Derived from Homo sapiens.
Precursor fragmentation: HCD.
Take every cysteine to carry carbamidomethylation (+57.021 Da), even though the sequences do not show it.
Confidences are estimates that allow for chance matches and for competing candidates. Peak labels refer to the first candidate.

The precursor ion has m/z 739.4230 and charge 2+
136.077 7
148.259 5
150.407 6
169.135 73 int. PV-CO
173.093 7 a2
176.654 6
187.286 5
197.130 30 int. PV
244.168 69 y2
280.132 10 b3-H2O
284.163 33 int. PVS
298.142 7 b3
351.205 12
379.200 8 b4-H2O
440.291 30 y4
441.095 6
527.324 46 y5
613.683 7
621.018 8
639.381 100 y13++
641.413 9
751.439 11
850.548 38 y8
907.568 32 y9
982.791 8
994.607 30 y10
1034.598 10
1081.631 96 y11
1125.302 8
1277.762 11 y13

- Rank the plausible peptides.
  1. EAPVSSGPLLSPVPK (prob. 0.99)

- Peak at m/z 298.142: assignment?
  The signal at m/z 298.142 corresponds to b3, namely the first 3 residues (EAP), charge 1+.

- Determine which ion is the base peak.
  m/z 639.381 represents y13++, namely the last 13 residues (PVSSGPLLSPVPK), charge 2+.

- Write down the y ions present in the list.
  y2, y4, y5, y8, y9, y10, y11 and y13.